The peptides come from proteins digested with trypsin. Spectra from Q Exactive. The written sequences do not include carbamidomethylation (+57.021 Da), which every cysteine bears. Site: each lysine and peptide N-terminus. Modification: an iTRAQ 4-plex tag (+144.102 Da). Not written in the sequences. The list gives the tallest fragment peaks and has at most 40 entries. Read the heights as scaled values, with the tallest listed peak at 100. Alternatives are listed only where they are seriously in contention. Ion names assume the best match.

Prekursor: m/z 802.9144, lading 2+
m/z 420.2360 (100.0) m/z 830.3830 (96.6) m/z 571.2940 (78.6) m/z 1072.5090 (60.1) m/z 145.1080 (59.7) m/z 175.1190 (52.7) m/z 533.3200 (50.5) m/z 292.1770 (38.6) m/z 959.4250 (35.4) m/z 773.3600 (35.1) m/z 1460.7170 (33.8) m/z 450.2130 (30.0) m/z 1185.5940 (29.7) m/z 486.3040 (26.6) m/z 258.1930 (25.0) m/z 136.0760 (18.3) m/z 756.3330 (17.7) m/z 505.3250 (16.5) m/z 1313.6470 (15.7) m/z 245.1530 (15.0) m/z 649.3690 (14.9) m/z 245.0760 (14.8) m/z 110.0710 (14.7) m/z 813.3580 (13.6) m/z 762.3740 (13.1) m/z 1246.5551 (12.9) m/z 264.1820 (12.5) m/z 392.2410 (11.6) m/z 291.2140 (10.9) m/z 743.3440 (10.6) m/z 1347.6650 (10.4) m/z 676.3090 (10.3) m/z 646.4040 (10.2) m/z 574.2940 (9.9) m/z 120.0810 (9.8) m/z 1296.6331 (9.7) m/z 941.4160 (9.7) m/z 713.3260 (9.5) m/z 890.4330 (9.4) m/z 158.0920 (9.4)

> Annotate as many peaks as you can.
175.1190 [y1 +R], 450.2130 [y4 +SMG], 676.3090 [y6 +PE], 773.3600 [y7 +P], 830.3830 [y8 +G], 959.4250 [y9 +E], 1072.5090 [y10 +L], 1185.5940 [y11 +I], 1313.6470 [y12 +Q], 292.1770 [b1 +F], 420.2360 [b2 +Q], 533.3200 [b3 +I], 646.4040 [b4 +L], 158.0920 [y1-NH3], 756.3330 [y7-NH3], 813.3580 [y8-NH3], 941.4160 [y9-H2O], 1296.6331 [y12-NH3], 264.1820 [a1], 392.2410 [a2], 505.3250 [a3], 120.0810 [imm. F], 145.1080 [tag ion]

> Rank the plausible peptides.
FQILEGPPESMGR (confidence 0.99)

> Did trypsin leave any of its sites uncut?
Count: 0.